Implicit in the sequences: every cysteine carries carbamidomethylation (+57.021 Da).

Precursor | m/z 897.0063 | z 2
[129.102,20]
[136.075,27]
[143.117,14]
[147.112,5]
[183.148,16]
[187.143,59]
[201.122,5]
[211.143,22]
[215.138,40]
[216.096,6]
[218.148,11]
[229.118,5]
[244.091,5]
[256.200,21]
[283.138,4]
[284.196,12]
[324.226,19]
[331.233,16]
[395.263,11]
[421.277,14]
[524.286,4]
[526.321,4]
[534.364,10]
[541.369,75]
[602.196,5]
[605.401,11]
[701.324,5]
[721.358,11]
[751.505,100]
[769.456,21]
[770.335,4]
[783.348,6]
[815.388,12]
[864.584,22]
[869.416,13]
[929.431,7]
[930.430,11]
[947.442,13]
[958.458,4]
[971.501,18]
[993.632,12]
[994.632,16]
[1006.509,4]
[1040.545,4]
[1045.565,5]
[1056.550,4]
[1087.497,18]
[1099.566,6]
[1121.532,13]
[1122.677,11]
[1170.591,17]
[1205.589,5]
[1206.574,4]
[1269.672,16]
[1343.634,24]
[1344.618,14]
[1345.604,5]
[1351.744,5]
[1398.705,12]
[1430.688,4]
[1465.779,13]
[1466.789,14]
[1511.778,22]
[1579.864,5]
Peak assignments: [(147.112, "y1 +K"), (218.148, "y2 +A"), (331.233, "y3 +L"), (541.369, "y5 +PL"), (751.505, "y7 +PL"), (864.584, "y8 +I"), (993.632, "y9 +E"), (1122.677, "y10 +E"), (1465.779, "y13 +DNN"), (215.138, "b2 +TI"), (129.102, "y1-H2O"), (201.122, "y2-NH3"), (783.348, "b7-NH3"), (1121.532, "b10-H2O"), (187.143, "a2"), (183.148, "internal IP-CO"), (211.143, "internal IP"), (216.096, "internal NE-CO"), (229.118, "internal LD"), (244.091, "internal NE"), (324.226, "internal IPL"), (395.263, "internal PLLA"), (421.277, "internal IPLP"), (534.364, "internal PLPLL"), (605.401, "internal PLPLLA"), (1466.789, "y13 iso1")]
Putative peptide: TILDNNEEIPLPLLAK [high, 99%]
Mods: none
Calculated mass: 1791.9982 Da
Mass error: -0.1 ppm
Explained intensity: 57%
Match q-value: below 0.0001
Species: Mytilus edulis
Measured neutral mass: 1791.998 Da

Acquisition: Taxon: Mytilus edulis. Sample conditions: material: digestive gland mitochondria; extract: phosphoprotein enrichment; treatment: normoxic control. Enzyme: trypsin. Spectra from Q Exactive.